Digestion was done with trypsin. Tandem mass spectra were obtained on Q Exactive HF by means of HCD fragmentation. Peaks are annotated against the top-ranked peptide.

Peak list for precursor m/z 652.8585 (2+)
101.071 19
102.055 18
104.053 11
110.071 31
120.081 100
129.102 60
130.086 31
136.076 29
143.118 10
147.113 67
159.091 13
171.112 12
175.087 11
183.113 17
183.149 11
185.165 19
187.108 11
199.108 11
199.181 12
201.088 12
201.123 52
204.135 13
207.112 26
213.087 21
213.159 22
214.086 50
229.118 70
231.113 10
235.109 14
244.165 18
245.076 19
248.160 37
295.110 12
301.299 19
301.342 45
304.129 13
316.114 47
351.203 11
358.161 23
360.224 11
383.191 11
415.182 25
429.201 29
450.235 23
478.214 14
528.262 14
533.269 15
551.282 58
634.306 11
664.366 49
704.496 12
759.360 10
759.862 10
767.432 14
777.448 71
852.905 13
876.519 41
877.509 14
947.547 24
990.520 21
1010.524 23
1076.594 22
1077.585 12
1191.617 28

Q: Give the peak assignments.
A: 102.055 [immonium E] | 129.102 [y1-H2O] | 130.086 [y1-NH3] | 143.118 [internal-AV-CO] | 147.113 [y1] | 159.091 [immonium W] | 171.112 [internal-AV] | 185.165 [internal-VL-CO] | 201.088 [internal-EA] | 201.123 [a2] | 213.159 [internal-VL] | 229.118 [b2] | 245.076 [internal-DE] | 248.160 [y2] | 304.129 [internal-TW[+15.9949]] | 316.114 [internal-DEA] | 358.161 [b3] | 415.182 [internal-DEAV] | 429.201 [b4] | 450.235 [y3] | 528.262 [b5] | 533.269 [y4-H2O] | 551.282 [y4] | 664.366 [y5] | 777.448 [y6] | 876.519 [y7] | 947.547 [y8] | 1076.594 [y9] | 1191.617 [y10]

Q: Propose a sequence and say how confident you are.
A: IDEAVLITW[+15.9949]TK (good, 90%)